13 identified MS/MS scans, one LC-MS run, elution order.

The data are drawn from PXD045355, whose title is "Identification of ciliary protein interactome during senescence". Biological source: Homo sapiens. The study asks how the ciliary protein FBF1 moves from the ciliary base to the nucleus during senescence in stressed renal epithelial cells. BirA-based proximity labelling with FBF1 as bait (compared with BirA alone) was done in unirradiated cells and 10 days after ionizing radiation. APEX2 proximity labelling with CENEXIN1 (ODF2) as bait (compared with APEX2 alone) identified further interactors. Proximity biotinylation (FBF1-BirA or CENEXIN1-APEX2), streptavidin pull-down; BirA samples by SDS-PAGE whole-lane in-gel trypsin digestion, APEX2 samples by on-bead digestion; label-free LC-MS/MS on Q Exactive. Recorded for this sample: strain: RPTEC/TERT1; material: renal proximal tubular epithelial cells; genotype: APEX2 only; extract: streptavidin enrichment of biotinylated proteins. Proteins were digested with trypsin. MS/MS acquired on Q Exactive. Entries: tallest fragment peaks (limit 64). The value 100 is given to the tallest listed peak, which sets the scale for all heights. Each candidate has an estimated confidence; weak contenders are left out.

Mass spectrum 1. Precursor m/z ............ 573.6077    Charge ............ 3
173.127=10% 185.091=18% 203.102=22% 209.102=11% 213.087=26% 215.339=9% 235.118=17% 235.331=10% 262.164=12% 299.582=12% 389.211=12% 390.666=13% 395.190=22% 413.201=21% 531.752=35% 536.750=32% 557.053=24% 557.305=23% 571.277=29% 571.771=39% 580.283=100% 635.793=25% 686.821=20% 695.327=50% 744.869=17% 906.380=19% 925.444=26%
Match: ETVTEPHGEVNHNQK, probability 90%
Fragment ions:
- 203.102: a2
- 213.087: b2-H2O
- 235.118: internal PH
- 389.211: y3
- 413.201: b4-H2O
- 531.752: y9++
- 571.277: y10-H2O++
- 571.771: y10-NH3++
- 580.283: y10++
- 635.793: y11-H2O++
- 686.821: y12-NH3++
- 695.327: y12++
- 744.869: y13++
- 925.444: y8

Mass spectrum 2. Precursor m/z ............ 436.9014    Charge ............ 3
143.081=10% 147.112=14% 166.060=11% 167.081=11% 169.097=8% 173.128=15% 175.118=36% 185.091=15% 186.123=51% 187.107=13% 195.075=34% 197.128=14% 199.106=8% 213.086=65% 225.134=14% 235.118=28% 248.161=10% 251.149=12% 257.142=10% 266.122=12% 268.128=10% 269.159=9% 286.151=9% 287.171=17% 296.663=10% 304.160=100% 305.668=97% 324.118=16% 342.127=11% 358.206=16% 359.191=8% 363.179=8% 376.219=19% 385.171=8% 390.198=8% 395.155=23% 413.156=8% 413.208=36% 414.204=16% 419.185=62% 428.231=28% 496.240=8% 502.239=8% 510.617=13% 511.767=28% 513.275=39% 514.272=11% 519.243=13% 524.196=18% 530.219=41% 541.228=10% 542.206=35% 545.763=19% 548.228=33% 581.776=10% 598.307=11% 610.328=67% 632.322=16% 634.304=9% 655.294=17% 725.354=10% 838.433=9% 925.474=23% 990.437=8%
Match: GKTPSLDPHQTK, probability 99%
Fragment ions:
- 147.112: y1
- 169.097: b2-NH3
- 186.123: b2
- 248.161: y2
- 257.142: y4++
- 269.159: b3-H2O
- 287.171: b3
- 296.663: y5-H2O++
- 305.668: y5++
- 358.206: y3-H2O
- 359.191: y3-NH3
- 363.179: y6++
- 376.219: y3
- 390.198: b8-NH3++
- 511.767: y9++
- 513.275: y4
- 610.328: y5
- 725.354: y6
- 838.433: y7
- 925.474: y8

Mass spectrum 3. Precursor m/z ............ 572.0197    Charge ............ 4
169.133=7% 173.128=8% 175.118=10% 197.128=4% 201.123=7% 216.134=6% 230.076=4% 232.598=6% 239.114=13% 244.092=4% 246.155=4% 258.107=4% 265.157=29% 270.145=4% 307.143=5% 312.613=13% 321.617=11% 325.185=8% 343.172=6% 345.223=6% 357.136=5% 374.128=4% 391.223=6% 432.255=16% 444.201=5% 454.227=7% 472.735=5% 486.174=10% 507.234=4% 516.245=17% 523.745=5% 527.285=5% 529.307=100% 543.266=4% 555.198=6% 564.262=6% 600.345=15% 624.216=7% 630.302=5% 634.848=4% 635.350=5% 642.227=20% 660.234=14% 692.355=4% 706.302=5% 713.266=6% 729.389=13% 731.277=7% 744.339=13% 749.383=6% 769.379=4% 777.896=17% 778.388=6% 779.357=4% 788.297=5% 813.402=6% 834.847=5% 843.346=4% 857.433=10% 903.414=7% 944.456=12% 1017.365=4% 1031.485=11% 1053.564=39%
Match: HTSC[Carbamidomethyl]SSAGNDSKPVQEAPSVAR, probability 99%
Fragment ions:
- 169.133: internal PV-CO
- 175.118: y1
- 197.128: internal PV
- 216.134: internal SK
- 230.076: internal ND
- 239.114: b2
- 246.155: y2
- 258.107: internal QE
- 265.157: y5++
- 321.617: b6-H2O++
- 325.185: internal PVQ
- 345.223: y3
- 357.136: b7-H2O++
- 374.128: internal GNDS
- 432.255: y4
- 454.227: internal PVQE
- 486.174: b4
- 527.285: y10++
- 529.307: y5
- 555.198: b5-H2O
- 600.345: y6
- 634.848: y12++
- 635.350: y12++ isotope
- 642.227: b6-H2O
- 660.234: b6
- 692.355: y13++
- 706.302: b14-NH3++
- 713.266: b7-H2O
- 729.389: y7
- 731.277: b7
- 749.383: y14++
- 769.379: y15-NH3++
- 777.896: y15++
- 788.297: b8
- 834.847: b16-NH3++
- 1017.365: b10
- 1053.564: y10

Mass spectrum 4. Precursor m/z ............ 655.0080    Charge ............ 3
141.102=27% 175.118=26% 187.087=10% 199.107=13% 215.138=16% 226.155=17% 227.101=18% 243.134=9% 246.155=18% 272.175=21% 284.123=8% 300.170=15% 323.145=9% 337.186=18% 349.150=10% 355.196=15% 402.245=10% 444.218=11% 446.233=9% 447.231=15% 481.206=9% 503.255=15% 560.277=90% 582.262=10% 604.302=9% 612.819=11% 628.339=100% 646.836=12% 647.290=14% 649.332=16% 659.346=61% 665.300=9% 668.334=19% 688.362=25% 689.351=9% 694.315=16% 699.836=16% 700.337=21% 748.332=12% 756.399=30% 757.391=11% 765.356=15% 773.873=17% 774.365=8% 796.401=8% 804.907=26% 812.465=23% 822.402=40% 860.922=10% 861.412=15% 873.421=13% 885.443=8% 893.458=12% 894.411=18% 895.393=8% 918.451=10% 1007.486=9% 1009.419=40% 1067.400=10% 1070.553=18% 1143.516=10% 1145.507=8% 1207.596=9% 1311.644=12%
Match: KPEPLSPASYHQPEGVAR, probability 98%
Fragment ions:
- 175.118: y1
- 199.107: internal PE-CO
- 226.155: b2
- 227.101: internal PE
- 246.155: y2
- 284.123: internal PEG
- 337.186: b3-H2O
- 355.196: b3
- 402.245: y4
- 447.231: y8++
- 604.302: b11++
- 628.339: y6
- 649.332: precursor-NH3+++
- 668.334: b12++
- 699.836: y13++
- 700.337: y13++ isotope
- 756.399: y7
- 796.401: y15-NH3++
- 804.907: y15++
- 860.922: y16-NH3++
- 893.458: y8
- 1070.553: b10
- 1207.596: b11
- 1311.644: y12

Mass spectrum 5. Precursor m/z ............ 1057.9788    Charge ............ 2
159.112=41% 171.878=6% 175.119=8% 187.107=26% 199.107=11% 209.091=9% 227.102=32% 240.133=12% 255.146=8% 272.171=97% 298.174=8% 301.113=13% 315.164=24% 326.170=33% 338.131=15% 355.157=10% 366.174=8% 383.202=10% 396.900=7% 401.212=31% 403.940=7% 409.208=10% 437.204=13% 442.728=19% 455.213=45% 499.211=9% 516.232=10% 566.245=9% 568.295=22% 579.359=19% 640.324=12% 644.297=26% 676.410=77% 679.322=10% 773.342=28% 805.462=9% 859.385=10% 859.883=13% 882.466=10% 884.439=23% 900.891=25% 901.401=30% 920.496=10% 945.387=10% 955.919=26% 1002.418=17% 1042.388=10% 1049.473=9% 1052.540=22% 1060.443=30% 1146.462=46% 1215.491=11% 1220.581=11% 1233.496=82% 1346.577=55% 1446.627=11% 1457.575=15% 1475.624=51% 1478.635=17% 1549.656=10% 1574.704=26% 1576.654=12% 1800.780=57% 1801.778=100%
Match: SVQPEVELSSGGGDEGADEPR, probability 99%
Fragment ions:
- 159.112: a2
- 175.119: y1
- 187.107: b2
- 199.107: internal PE-CO
- 209.091: internal PE-H2O
- 227.102: internal PE
- 255.146: y2-NH3
- 272.171: y2
- 315.164: b3
- 326.170: internal PEV
- 355.157: internal QPE
- 383.202: y3-H2O
- 401.212: y3
- 455.213: internal PEVE
- 499.211: y4-NH3
- 516.232: y4
- 568.295: internal PEVEL
- 640.324: b6
- 644.297: y6
- 773.342: y7
- 882.466: b8
- 900.891: y18++
- 945.387: y9
- 955.919: y19-H2O++
- 1002.418: y10
- 1042.388: y11-NH3
- 1049.473: precursor-NH3++
- 1146.462: y12
- 1215.491: y13-H2O
- 1233.496: y13
- 1346.577: y14
- 1475.624: y15
- 1574.704: y16
- 1800.780: y18
- 1801.778: y18 isotope

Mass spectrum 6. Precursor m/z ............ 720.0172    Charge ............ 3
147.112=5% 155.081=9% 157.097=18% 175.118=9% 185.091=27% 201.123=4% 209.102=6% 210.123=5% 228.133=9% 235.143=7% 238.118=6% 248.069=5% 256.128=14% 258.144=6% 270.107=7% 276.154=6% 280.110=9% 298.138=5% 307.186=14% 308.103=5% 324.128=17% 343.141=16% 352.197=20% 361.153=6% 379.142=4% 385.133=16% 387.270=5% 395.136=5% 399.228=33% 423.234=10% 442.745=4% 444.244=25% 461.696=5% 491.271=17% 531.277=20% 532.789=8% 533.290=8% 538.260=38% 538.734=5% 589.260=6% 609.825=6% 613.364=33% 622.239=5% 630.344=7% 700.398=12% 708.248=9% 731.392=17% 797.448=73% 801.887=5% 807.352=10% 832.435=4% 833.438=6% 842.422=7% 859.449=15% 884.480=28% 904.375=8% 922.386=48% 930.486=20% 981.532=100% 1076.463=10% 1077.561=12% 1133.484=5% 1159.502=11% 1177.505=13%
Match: TLHADPGDDPGTPSPSPEVIR, probability 99%
Fragment ions:
- 155.081: internal PG
- 157.097: internal PS-CO
- 175.118: y1
- 185.091: internal PS
- 209.102: internal HA
- 238.118: internal PGT-H2O
- 256.128: internal PGT
- 270.107: internal DPG
- 307.186: y5++
- 324.128: internal HAD
- 352.197: b3
- 385.133: internal DPGD
- 387.270: y3
- 399.228: y7++
- 423.234: b4
- 442.745: y8++
- 461.696: b9++
- 491.271: y9++
- 532.789: y10-H2O++
- 533.290: y10-H2O++ isotope
- 538.260: b5
- 538.734: b11++
- 589.260: b12++
- 609.825: y12-H2O++
- 613.364: y5
- 700.398: y6
- 797.448: y7
- 801.887: y16-H2O++
- 807.352: b8
- 884.480: y8
- 904.375: b9-H2O
- 922.386: b9
- 981.532: y9
- 1076.463: b11
- 1159.502: b12-H2O
- 1177.505: b12

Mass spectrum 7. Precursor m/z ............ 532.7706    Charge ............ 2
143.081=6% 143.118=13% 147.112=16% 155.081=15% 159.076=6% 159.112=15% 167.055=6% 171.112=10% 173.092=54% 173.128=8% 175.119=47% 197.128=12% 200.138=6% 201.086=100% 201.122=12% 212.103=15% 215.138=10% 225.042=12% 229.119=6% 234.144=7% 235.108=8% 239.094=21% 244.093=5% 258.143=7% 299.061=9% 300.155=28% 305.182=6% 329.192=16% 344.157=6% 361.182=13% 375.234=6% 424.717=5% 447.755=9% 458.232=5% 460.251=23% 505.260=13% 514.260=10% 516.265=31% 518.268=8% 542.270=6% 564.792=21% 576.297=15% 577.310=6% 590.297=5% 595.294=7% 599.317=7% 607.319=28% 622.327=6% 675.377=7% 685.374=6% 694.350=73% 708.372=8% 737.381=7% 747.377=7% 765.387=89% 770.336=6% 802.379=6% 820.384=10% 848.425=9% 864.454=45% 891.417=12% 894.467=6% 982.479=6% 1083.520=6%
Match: AEVASFVADR, probability 99%
Fragment ions:
- 143.118: internal VA-CO
- 159.076: internal AS
- 171.112: internal VA
- 173.092: a2
- 175.119: y1
- 201.086: b2
- 201.122: internal EV-CO
- 229.119: internal EV
- 235.108: internal SF
- 258.143: internal VAS
- 300.155: b3
- 344.157: y3-NH3
- 361.182: y3
- 460.251: y4
- 590.297: y5-NH3
- 607.319: y5
- 694.350: y6
- 747.377: y7-H2O
- 765.387: y7
- 864.454: y8

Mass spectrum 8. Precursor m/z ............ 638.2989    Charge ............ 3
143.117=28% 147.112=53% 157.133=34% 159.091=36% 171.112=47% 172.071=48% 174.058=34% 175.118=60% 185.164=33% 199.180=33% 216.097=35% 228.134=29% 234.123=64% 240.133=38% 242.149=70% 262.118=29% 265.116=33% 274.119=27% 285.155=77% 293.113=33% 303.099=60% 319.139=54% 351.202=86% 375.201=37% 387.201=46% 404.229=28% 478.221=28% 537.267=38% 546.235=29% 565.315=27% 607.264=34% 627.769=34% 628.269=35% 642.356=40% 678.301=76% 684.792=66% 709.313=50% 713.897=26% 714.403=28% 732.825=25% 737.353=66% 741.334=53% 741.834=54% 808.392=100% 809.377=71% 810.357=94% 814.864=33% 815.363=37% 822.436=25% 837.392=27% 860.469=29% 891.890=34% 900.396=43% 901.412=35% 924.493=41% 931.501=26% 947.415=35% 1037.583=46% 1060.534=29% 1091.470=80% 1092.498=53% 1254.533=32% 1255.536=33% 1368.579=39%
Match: IGNFLNYGSHTGDADGFK, probability 99%
Fragment ions:
- 143.117: a2
- 147.112: y1
- 171.112: b2
- 285.155: b3
- 319.139: internal GNF
- 351.202: y3
- 375.201: internal NFL
- 537.267: y5
- 546.235: y11++
- 627.769: y12++
- 628.269: y12++ isotope
- 684.792: y13++
- 709.313: y7
- 732.825: y14-NH3++
- 741.334: y14++
- 741.834: y14++ isotope
- 810.357: y8
- 814.864: y15++
- 815.363: y15++ isotope
- 891.890: y17-NH3++
- 900.396: y17++
- 947.415: y9
- 1091.470: y11
- 1254.533: y12
- 1255.536: y12 isotope
- 1368.579: y13

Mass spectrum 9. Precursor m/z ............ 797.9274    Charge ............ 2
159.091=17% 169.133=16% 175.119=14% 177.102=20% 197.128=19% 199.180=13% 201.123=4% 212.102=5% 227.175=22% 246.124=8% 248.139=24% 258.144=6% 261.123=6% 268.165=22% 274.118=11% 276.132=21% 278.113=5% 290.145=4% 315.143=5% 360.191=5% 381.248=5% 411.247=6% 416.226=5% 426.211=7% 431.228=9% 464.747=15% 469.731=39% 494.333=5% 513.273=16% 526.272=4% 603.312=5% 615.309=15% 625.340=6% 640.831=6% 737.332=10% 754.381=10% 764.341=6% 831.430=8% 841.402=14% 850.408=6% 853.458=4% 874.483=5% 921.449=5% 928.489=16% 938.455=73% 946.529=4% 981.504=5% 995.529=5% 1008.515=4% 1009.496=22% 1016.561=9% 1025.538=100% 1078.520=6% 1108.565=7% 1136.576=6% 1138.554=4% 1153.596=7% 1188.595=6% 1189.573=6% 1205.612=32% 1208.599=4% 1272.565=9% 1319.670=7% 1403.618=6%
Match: LLYPVAPPEPVEDR, probability 99%
Fragment ions:
- 175.119: y1
- 199.180: a2
- 227.175: b2
- 268.165: internal PVA
- 290.145: y2
- 360.191: internal YPV
- 431.228: internal YPVA
- 469.731: y8++
- 603.312: y11++
- 615.309: y5
- 841.402: y7
- 938.455: y8
- 1009.496: y9
- 1108.565: y10
- 1188.595: y11-NH3
- 1205.612: y11
Probably mixed in: QSPNSYVVIMNGSC[Carbamidomethyl]VEVDVHR (3+), giving y3 411.247, y4 526.272, y5 625.340, y6 754.381

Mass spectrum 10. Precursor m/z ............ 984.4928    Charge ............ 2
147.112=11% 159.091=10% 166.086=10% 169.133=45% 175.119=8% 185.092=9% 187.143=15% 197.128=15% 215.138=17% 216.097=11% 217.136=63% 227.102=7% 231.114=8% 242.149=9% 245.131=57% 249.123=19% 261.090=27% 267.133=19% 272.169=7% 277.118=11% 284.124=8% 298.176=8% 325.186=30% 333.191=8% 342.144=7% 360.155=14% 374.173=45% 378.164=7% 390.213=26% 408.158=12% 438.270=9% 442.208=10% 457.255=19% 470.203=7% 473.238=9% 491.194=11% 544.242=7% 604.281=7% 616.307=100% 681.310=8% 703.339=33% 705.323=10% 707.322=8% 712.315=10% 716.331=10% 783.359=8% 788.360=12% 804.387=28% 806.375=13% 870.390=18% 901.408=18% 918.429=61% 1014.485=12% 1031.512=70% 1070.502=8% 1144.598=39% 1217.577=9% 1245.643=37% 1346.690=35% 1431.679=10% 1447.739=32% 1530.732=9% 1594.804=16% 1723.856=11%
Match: IMEFTTTLLNTSPEGWK, probability 99%
Fragment ions:
- 147.112: y1
- 159.091: Imm-W
- 185.092: internal SP
- 187.143: internal TL-CO
- 197.128: internal TL-H2O
- 215.138: internal TL
- 216.097: internal NT
- 217.136: a2
- 227.102: internal PE
- 231.114: internal FT-H2O
- 245.131: b2
- 249.123: internal FT
- 261.090: internal ME
- 277.118: internal EF
- 284.124: internal PEG
- 333.191: y2
- 360.155: internal EFT-H2O
- 374.173: b3
- 378.164: internal EFT
- 390.213: y3
- 408.158: internal MEF
- 470.203: internal PEGW
- 604.281: b5-H2O
- 616.307: y5
- 703.339: y6
- 705.323: b6-H2O
- 804.387: y7
- 806.375: b7-H2O
- 901.408: y8-NH3
- 918.429: y8
- 1014.485: y9-NH3
- 1031.512: y9
- 1144.598: y10
- 1245.643: y11
- 1346.690: y12
- 1447.739: y13
- 1594.804: y14
- 1723.856: y15

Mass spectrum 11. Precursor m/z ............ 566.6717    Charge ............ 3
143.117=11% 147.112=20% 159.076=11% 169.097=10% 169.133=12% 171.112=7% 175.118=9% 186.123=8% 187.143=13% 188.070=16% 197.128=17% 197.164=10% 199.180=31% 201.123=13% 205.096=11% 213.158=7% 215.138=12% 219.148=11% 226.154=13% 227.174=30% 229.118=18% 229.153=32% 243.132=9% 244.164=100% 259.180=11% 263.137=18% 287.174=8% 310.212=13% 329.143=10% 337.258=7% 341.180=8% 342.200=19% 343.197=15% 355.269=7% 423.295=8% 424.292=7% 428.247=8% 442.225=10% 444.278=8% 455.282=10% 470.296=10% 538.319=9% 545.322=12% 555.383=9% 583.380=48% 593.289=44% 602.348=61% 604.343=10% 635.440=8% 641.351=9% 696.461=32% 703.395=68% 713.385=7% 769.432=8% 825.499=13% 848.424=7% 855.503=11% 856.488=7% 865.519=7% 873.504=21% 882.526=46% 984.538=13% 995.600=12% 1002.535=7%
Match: KLLDLLEGLTGTSLPK, probability 99%
Fragment ions:
- 143.117: internal GL-CO
- 147.112: y1
- 159.076: internal TG
- 169.133: b3-H2O++
- 171.112: internal GL
- 187.143: internal LT-CO
- 197.128: internal LT-H2O
- 199.180: internal LL-CO
- 201.123: internal SL
- 215.138: internal LT
- 226.154: y2-H2O
- 227.174: internal LL
- 229.118: internal LD
- 243.132: internal LE
- 244.164: y2
- 337.258: b3-H2O
- 342.200: internal LLD
- 343.197: y7-H2O++
- 355.269: b3
- 428.247: y9-H2O++
- 444.278: y4
- 455.282: internal LLDL
- 470.296: b4
- 545.322: y5
- 555.383: a5
- 583.380: b5
- 602.348: y6
- 696.461: b6
- 703.395: y7
- 825.499: b7
- 873.504: y9
- 882.526: b8
- 984.538: y10-H2O
- 995.600: b9
- 1002.535: y10

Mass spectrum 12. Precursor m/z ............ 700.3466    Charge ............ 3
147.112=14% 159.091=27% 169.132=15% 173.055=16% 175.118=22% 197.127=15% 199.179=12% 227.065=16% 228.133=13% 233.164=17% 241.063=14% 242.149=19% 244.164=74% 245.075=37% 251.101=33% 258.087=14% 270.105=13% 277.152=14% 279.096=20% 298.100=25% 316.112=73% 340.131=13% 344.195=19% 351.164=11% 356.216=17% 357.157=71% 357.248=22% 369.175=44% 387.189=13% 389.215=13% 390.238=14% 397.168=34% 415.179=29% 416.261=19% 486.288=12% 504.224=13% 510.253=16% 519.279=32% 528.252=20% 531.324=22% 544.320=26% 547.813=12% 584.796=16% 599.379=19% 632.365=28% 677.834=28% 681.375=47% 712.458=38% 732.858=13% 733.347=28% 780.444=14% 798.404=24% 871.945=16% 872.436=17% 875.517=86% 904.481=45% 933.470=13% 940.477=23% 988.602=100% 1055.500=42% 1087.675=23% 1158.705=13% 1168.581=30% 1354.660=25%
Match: C[Carbamidomethyl]PVFLQWLDC[Carbamidomethyl]VHQLQR, probability 99%
Fragment ions:
- 159.091: Imm-W
- 175.118: y1
- 258.087: b2
- 344.195: internal PVF
- 357.157: b3
- 389.215: internal FLQ
- 416.261: y3
- 504.224: b4
- 528.252: y8++
- 544.320: y4
- 584.796: y9++
- 677.834: y10++
- 681.375: y5
- 732.858: y11-H2O++
- 733.347: y11-NH3++
- 780.444: y6
- 798.404: y12++
- 871.945: y13++
- 940.477: y7
- 1055.500: y8
- 1168.581: y9
- 1354.660: y10

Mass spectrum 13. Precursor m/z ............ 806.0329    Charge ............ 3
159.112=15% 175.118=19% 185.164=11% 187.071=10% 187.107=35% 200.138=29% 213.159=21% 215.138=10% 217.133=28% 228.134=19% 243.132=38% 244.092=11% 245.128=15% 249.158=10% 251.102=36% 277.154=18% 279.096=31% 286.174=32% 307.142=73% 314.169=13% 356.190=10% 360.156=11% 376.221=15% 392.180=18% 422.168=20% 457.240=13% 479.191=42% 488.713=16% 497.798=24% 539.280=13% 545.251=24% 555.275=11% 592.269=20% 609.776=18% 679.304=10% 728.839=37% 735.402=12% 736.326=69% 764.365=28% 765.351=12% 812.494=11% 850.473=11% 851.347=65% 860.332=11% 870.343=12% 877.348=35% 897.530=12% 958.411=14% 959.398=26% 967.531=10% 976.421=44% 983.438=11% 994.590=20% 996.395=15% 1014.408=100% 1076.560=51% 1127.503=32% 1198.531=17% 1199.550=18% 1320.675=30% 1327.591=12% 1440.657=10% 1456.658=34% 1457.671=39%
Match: NLQTC[Carbamidomethyl]MEVLEALYDGSLGDC[Carbamidomethyl]K, probability 99%
Fragment ions:
- 185.164: internal VL-CO
- 200.138: a2
- 213.159: internal VL
- 215.138: internal LE-CO
- 228.134: b2
- 243.132: internal LE
- 249.158: internal LY-CO
- 251.102: internal YD-CO
- 277.154: internal LY
- 279.096: internal YD
- 307.142: y2
- 314.169: internal LEA
- 356.190: b3
- 360.156: y7-NH3++
- 392.180: internal LYD
- 422.168: y3
- 457.240: b4
- 479.191: y4
- 592.269: y5
- 679.304: y6
- 736.326: y7
- 851.347: y8
- 860.332: b7-NH3
- 877.348: b7
- 958.411: b8-H2O
- 959.398: b8-NH3
- 976.421: b8
- 996.395: y9-H2O
- 1014.408: y9
- 1127.503: y10
- 1198.531: y11
- 1327.591: y12
- 1440.657: y13